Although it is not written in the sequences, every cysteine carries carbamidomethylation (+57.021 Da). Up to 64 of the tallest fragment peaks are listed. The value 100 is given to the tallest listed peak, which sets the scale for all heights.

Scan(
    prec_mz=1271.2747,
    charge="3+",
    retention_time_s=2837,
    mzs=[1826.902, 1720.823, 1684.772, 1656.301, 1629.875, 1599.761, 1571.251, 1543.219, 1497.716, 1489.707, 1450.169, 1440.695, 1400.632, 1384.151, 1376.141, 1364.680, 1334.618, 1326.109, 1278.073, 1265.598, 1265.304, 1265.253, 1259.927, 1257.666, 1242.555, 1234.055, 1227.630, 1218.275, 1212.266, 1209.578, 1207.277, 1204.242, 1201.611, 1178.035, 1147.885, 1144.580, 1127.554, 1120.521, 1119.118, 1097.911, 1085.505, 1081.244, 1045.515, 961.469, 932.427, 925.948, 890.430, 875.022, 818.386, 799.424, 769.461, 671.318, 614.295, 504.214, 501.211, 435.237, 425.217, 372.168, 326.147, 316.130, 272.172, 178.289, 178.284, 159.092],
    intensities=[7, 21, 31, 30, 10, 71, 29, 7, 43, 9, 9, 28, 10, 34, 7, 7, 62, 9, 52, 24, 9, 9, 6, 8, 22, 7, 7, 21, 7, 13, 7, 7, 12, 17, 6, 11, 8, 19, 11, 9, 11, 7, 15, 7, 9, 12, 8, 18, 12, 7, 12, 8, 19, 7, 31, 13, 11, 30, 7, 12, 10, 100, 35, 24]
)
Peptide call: NAWELGFNLVIAEDACSAASAEQHNNSINHIYPR (very strong)
Molecular formula: C165H247N49O54S | Calculated monoisotopic mass: 3810.7809 Da | Mass error: +5.6 ppm | Bonds covered: 21 of 33 | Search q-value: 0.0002 | From protein: Uncharacterized isochorismatase family protein YecD (yecD, P0ADI8) | Residues: 141-174 | Protein's organism: Escherichia coli | Measured neutral mass: 3810.802 Da
Fragment assignments: 159.092 immonium W, 272.172 y2, 316.130 internal-WE, 372.168 b3, 435.237 y3, 501.211 b4, 614.295 b5, 671.318 b6, 799.424 y6, 818.386 b7, 890.430 y15^2+, 925.948 y16^2+, 932.427 b8, 961.469 y17^2+, 1045.515 b9, 1120.521 y20^2+, 1127.554 b10-17, 1144.580 b10, 1178.035 y21^2+, 1209.578 y32^3+, 1227.630 y10, 1242.555 y22^2+, 1257.666 b11, 1265.598 prec-17^3+, 1278.073 y23^2+, 1326.109 y24-17^2+, 1334.618 y24^2+, 1364.680 y11, 1384.151 y25^2+, 1440.695 y26^2+, 1497.716 y27^2+, 1571.251 y28^2+, 1599.761 y29^2+, 1656.301 y30^2+, 1720.823 y31^2+

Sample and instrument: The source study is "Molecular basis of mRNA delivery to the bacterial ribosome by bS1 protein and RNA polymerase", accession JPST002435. The sample material stems from Escherichia coli. Experimental condition: fraction: peptide SEC fraction 6. Proteins were digested with trypsin. The instrument was Orbitrap Fusion Lumos, and the fragmentation method was HCD.